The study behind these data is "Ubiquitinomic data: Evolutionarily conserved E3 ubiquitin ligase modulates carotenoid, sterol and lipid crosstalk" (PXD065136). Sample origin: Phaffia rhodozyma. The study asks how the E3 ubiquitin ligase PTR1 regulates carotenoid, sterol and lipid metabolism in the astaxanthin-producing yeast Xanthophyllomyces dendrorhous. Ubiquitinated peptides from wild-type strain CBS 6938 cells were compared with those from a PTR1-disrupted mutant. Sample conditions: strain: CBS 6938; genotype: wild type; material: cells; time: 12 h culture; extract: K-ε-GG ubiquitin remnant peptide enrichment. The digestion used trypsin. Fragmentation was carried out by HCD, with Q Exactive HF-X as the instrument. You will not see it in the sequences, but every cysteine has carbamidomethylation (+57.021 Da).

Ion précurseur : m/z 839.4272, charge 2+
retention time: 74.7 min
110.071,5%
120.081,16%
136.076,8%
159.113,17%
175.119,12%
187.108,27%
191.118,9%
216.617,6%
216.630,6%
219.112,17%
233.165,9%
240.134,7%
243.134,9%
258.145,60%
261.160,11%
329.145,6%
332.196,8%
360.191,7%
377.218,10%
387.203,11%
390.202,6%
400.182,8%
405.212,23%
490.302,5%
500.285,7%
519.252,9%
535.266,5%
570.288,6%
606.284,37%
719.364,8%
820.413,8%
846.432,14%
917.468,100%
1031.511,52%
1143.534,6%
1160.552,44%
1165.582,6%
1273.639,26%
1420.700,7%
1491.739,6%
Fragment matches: 175.119 -> y1 +R | 519.252 -> y4 +SQE | 606.284 -> y5 +S | 719.364 -> y6 +I | 820.413 -> y7 +T | 917.468 -> y8 +P | 1031.511 -> y9 +N | 1160.552 -> y10 +E | 1273.639 -> y11 +L | 1420.700 -> y12 +F | 1491.739 -> y13 +A | 187.108 -> b2 +SV | 258.145 -> b3 +A | 405.212 -> b4 +F | 1143.534 -> y10-NH3 | 240.134 -> b3-H2O | 387.203 -> b4-H2O | 500.285 -> b5-H2O | 159.113 -> a2 | 377.218 -> a4 | 191.118 -> AF-CO internal | 219.112 -> AF internal | 233.165 -> FL-CO internal | 243.134 -> LE internal | 261.160 -> FL internal | 332.196 -> AFL internal | 390.202 -> FLE internal | 120.081 -> imm. F
Ranking: {"SVAFLENPTISSQER": "99%"}
Chemical formula: C72H116N20O26 | Error: +1.7 ppm | Intensity explained: 87% | From protein: ATP synthase subunit 5, mitochondrial (A0A0F7SL48) | Residues: 71-85 | Residues whose order the peaks leave open: S1-V2, S12-E14